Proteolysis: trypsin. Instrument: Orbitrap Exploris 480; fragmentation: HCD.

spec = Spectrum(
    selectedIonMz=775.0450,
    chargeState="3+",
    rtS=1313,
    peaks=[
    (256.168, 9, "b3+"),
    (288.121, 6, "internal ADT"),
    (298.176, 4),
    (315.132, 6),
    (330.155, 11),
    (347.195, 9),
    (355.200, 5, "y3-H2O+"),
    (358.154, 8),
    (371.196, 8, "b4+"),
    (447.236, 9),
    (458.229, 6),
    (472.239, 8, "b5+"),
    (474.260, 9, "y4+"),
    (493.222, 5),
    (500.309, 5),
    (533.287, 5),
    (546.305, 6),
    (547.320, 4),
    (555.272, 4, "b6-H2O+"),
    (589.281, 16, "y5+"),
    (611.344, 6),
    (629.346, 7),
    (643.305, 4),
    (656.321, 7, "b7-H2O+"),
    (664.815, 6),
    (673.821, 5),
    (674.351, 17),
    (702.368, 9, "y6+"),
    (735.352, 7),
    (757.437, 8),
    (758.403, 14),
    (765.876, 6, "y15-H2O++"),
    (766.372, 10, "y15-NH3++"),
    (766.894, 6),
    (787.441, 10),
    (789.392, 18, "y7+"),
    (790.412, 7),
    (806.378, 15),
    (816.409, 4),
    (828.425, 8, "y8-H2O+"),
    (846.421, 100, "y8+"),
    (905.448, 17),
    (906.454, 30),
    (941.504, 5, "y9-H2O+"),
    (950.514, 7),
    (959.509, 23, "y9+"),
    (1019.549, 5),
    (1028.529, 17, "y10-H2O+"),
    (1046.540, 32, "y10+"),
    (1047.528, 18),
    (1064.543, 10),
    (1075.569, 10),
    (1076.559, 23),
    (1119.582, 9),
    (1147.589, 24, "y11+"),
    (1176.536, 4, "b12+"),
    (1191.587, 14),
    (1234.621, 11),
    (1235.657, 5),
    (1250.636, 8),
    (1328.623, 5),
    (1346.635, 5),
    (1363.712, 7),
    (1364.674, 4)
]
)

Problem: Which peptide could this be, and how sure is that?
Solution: AIADTTTTSADQTSLGSLDTEPK
Match confidence: very high
Likely interfering peptide: GQESAGIVASDGMGLR, 2+, precursor 774.38. Ions: 315.132 = b3+, 533.287 = y5+, 643.305 = b7+, 735.352 = y7+, 905.448 = y9+